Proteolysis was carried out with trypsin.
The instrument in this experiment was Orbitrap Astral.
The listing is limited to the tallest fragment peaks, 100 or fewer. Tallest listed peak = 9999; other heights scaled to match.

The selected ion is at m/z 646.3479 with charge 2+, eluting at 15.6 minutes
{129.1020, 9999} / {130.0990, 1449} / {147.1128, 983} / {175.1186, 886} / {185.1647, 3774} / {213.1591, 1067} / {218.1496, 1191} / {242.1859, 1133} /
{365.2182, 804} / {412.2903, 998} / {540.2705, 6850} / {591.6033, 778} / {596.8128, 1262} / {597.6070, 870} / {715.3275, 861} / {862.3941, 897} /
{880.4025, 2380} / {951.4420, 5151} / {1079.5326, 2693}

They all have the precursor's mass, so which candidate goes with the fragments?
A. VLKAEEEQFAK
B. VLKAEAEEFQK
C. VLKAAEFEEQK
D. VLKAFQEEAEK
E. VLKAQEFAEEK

VLKAEEEQFAK, choice A. Counting the matched b and y ions gives 10 for A, 8 for B, 8 for C, 8 for D and 8 for E.

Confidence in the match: near certain
Interpreted peaks:
mz,ion
129.10,y1-H2O
147.11,y1
185.16,a2
213.16,b2
218.15,y2
242.19,int(LK)
365.22,y3
412.29,b4
540.27,y9 2+
596.81,y10 2+
862.39,y7-H2O
880.40,y7
951.44,y8
1079.53,y9